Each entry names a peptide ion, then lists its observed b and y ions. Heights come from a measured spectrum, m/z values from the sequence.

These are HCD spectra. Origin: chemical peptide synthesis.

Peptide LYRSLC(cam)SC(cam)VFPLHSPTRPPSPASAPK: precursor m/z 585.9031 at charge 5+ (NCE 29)
BEGIN PEAKS
  147.113 [11] "y1"
  217.132 [5] "b3 2+"
  244.166 [40] "y2"
  277.155 [5] "b2"
  315.203 [4] "y3"
  317.190 [7] "b5 2+"
  397.205 [15] "b6 2+"
  402.235 [2] "y4"
  402.559 [2] "y12 3+"
  426.235 [5] "y9 2+"
  433.256 [7] "b3"
  440.721 [5] "b7 2+"
  477.256 [30] "y14 3+"
  514.951 [4] "y15 3+"
  520.288 [15] "b4"
  520.736 [7] "b8 2+"
  547.302 [100] "y16 3+"
  554.809 [2] "y11 2+"
  570.270 [4] "b9 2+"
  574.281 [14] "b14 3+"
  596.325 [99] "y17 3+"
  603.336 [53] "y12 2+"
  629.348 [39] "y18 3+"
  633.372 [53] "b5"
  646.852 [68] "y13 2+"
  682.691 [42] "y19 3+"
  692.331 [4] "b11 2+"
  692.349 [4] "b17 3+"
  711.702 [55] "y20 3+"
  715.381 [42] "y14 2+"
  754.409 [3] "y8"
  765.045 [9] "y21 3+"
  771.923 [13] "y15 2+"
  793.403 [19] "b6"
  820.449 [82] "y16 2+"
  851.462 [6] "y9"
  880.435 [16] "b7"
  893.984 [23] "y17 2+"
  943.518 [7] "y18 2+"
  1040.465 [8] "b8"
  1139.534 [3] "b9"
  1205.664 [5] "y12"
  1292.696 [3] "y13"
END PEAKS

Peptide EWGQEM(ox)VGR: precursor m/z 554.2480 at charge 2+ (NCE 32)
BEGIN PEAKS
  175.119 [10] "y1"
  232.140 [73] "y2"
  239.626 [1] "y4 2+"
  304.147 [1] "y5 2+"
  316.129 [9] "b2"
  331.209 [39] "y3"
  368.176 [5] "y6 2+"
  396.687 [6] "y7 2+"
  478.244 [42] "y4"
  489.727 [7] "y8 2+"
  501.209 [1] "b4"
  607.287 [73] "y5"
  630.252 [1] "b5"
  735.345 [15] "y6"
  792.367 [100] "y7"
  978.446 [1] "y8"
END PEAKS

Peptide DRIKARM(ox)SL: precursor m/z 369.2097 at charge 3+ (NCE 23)
BEGIN PEAKS
  132.102 [32] "y1"
  219.134 [14] "y2"
  272.135 [38] "b2"
  292.679 [16] "b5 2+"
  361.205 [11] "y6 2+"
  370.730 [21] "b6 2+"
  385.219 [35] "b3"
  417.747 [12] "y7 2+"
  444.248 [25] "b7 2+"
  487.764 [100] "b8 2+"
  513.314 [31] "b4"
  522.270 [16] "y4"
  593.308 [63] "y5"
  721.403 [7] "y6"
END PEAKS

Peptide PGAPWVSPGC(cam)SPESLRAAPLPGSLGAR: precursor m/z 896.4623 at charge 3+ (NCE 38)
BEGIN PEAKS
  155.081 [73] "b2"
  175.119 [35] "y1"
  226.119 [62] "b3"
  246.156 [3] "y2"
  303.178 [6] "y3"
  323.171 [25] "b4"
  329.188 [2] "y7 2+"
  416.262 [5] "y4"
  503.294 [3] "y5"
  509.251 [19] "b5"
  560.315 [3] "y6"
  583.344 [3] "y12 2+"
  608.319 [7] "b6"
  639.886 [3] "y13 2+"
  657.368 [25] "y7"
  683.402 [20] "y14 2+"
  695.351 [4] "b7"
  770.452 [2] "y8"
  796.449 [14] "y16 2+"
  839.965 [8] "y17 2+"
  867.505 [28] "y9"
  910.941 [1] "b18 2+"
  919.981 [6] "y18 2+"
  938.542 [13] "y10"
  948.491 [15] "y19 2+"
  997.018 [100] "y20 2+"
  1009.579 [17] "y11"
  1040.534 [95] "y21 2+"
  1090.068 [43] "y22 2+"
  1183.108 [17] "y23 2+"
  1231.634 [14] "y24 2+"
  1267.153 [1] "y25 2+"
  1295.663 [3] "y26 2+"
END PEAKS

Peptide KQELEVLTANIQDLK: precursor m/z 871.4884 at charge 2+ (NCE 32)
BEGIN PEAKS
  147.113 [49] "y1"
  257.161 [29] "b2"
  260.197 [67] "y2"
  375.224 [39] "y3"
  386.203 [34] "b3"
  499.287 [31] "b4"
  503.282 [41] "y4"
  616.366 [30] "y5"
  620.351 [7] "b11 2+"
  628.330 [43] "b5"
  727.398 [49] "b6"
  730.409 [35] "y6"
  741.894 [7] "b13 2+"
  798.436 [12] "b14 2+"
  801.446 [47] "y7"
  840.483 [45] "b7"
  902.494 [85] "y8"
  941.530 [14] "b8"
  1012.567 [17] "b9"
  1015.578 [100] "y9"
  1114.647 [63] "y10"
  1126.610 [18] "b10"
  1239.694 [10] "b11"
  1243.689 [50] "y11"
  1356.773 [35] "y12"
  1367.753 [6] "b12"
  1482.780 [17] "b13"
  1485.816 [30] "y13"
END PEAKS

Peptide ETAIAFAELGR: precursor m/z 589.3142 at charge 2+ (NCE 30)
BEGIN PEAKS
  175.119 [3] "y1"
  231.098 [8] "b2"
  232.140 [5] "y2"
  302.135 [26] "b3"
  345.224 [9] "y3"
  346.690 [1] "y6 2+"
  382.208 [1] "y7 2+"
  415.219 [5] "b4"
  438.751 [1] "y8 2+"
  474.267 [11] "y4"
  474.269 [11] "y9 2+"
  486.256 [3] "b5"
  545.304 [32] "y5"
  633.324 [1] "b6"
  692.373 [59] "y6"
  704.361 [1] "b7"
  763.410 [100] "y7"
  876.494 [18] "y8"
  947.531 [17] "y9"
  1048.579 [1] "y10"
END PEAKS

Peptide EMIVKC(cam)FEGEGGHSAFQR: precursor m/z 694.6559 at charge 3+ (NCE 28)
BEGIN PEAKS
  175.119 [11] "y1"
  261.090 [69] "b2"
  303.178 [4] "y2"
  373.191 [22] "y6 2+"
  374.174 [40] "b3"
  401.701 [5] "y7 2+"
  430.212 [23] "y8 2+"
  450.246 [5] "y3"
  473.243 [10] "b4"
  521.283 [17] "y4"
  523.244 [30] "y10 2+"
  608.315 [84] "y5"
  661.300 [20] "y12 2+"
  737.826 [13] "b13 2+"
  741.315 [75] "y13 2+"
  745.374 [13] "y6"
  761.368 [4] "b6"
  781.342 [4] "b14 2+"
  802.395 [11] "y7"
  805.362 [100] "y14 2+"
  854.897 [74] "y15 2+"
  859.417 [30] "y8"
  911.439 [38] "y16 2+"
  1045.481 [20] "y10"
  1174.524 [9] "y11"
  1321.592 [4] "y12"
END PEAKS

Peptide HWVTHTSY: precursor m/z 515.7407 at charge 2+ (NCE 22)
BEGIN PEAKS
  182.081 [90] "y1"
  269.113 [58] "y2"
  324.146 [30] "b2"
  331.164 [23] "b5 2+"
  370.161 [9] "y3"
  381.688 [100] "b6 2+"
  425.204 [93] "b7 2+"
  661.320 [27] "b5"
  707.336 [40] "y6"
  762.368 [32] "b6"
  849.400 [15] "b7"
  893.415 [55] "y7"
END PEAKS

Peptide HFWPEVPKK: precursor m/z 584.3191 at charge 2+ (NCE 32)
BEGIN PEAKS
  147.113 [21] "y1"
  275.208 [11] "y2"
  285.135 [100] "b2"
  349.216 [1] "y6 2+"
  372.261 [82] "y3"
  471.214 [43] "b3"
  471.329 [18] "y4"
  568.267 [2] "b4"
  600.372 [3] "y5"
  697.309 [14] "b5"
  697.424 [48] "y6"
  796.378 [29] "b6"
  883.504 [65] "y7"
  1021.525 [2] "b8"
  1030.572 [24] "y8"
END PEAKS

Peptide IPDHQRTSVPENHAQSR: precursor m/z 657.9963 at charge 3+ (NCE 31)
BEGIN PEAKS
  211.144 [4] "b2"
  299.656 [5] "y5 2+"
  326.171 [4] "b3"
  356.678 [16] "y6 2+"
  390.210 [4] "y3"
  461.247 [39] "y4"
  468.238 [17] "b8 2+"
  469.726 [100] "y8 2+"
  517.773 [46] "b9 2+"
  598.306 [15] "y5"
  687.842 [16] "b12 2+"
  691.350 [9] "y12 2+"
  712.349 [16] "y6"
  755.379 [13] "y13 2+"
  823.909 [47] "y14 2+"
  881.422 [48] "y15 2+"
  929.949 [58] "y16 2+"
  938.444 [73] "y8"
  1034.538 [35] "b9"
END PEAKS

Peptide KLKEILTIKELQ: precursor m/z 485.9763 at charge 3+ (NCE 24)
BEGIN PEAKS
  147.076 [29] "y1"
  242.186 [10] "b2"
  260.160 [7] "y2"
  306.708 [16] "b5 2+"
  315.695 [5] "y5 2+"
  363.250 [73] "b6 2+"
  366.219 [12] "y6 2+"
  413.773 [24] "b7 2+"
  422.761 [4] "y7 2+"
  470.315 [11] "b8 2+"
  499.324 [3] "b4"
  517.298 [25] "y4"
  534.363 [8] "b9 2+"
  598.884 [27] "b10 2+"
  612.408 [32] "b5"
  630.382 [32] "y5"
  655.426 [100] "b11 2+"
  664.413 [11] "y11 2+"
  725.492 [18] "b6"
  731.430 [56] "y6"
  826.540 [7] "b7"
  844.514 [6] "y7"
  939.624 [4] "b8"
END PEAKS

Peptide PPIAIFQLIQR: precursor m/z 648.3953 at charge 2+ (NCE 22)
BEGIN PEAKS
  175.119 [13] "y1"
  195.113 [4] "b2"
  303.178 [10] "y2"
  308.197 [16] "b3"
  379.234 [21] "b4"
  416.262 [8] "y3"
  492.318 [34] "b5"
  529.346 [6] "y4"
  551.343 [11] "y9 2+"
  599.869 [100] "y10 2+"
  639.386 [13] "b6"
  657.404 [14] "y5"
  804.473 [41] "y6"
  880.529 [8] "b8"
  917.557 [19] "y7"
  988.594 [21] "y8"
  1101.678 [12] "y9"
  1198.731 [8] "y10"
END PEAKS

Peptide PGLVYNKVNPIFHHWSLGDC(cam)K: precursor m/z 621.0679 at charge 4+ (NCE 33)
BEGIN PEAKS
  147.113 [32] "y1"
  155.081 [70] "b2"
  268.166 [72] "b3"
  307.143 [100] "y2"
  367.234 [30] "b4"
  436.255 [6] "b8 2+"
  479.192 [21] "y4"
  501.727 [20] "y8 2+"
  530.297 [13] "b5"
  539.628 [6] "b14 3+"
  570.256 [7] "y9 2+"
  592.276 [20] "y5"
  643.790 [13] "y10 2+"
  644.340 [6] "b6"
  679.308 [47] "y6"
  687.367 [6] "b18 3+"
  700.332 [9] "y11 2+"
  738.702 [10] "y18 3+"
  748.859 [55] "y12 2+"
  772.435 [17] "b7"
  795.404 [27] "y20 3+"
  805.880 [26] "y13 2+"
  808.938 [7] "b14 2+"
  855.414 [18] "y14 2+"
  865.387 [45] "y7"
  919.462 [8] "y15 2+"
  976.483 [6] "y16 2+"
  985.547 [6] "b9"
  1002.446 [32] "y8"
  1058.015 [8] "y17 2+"
  1139.505 [12] "y9"
  1192.602 [6] "y20 2+"
  1286.573 [12] "y10"
END PEAKS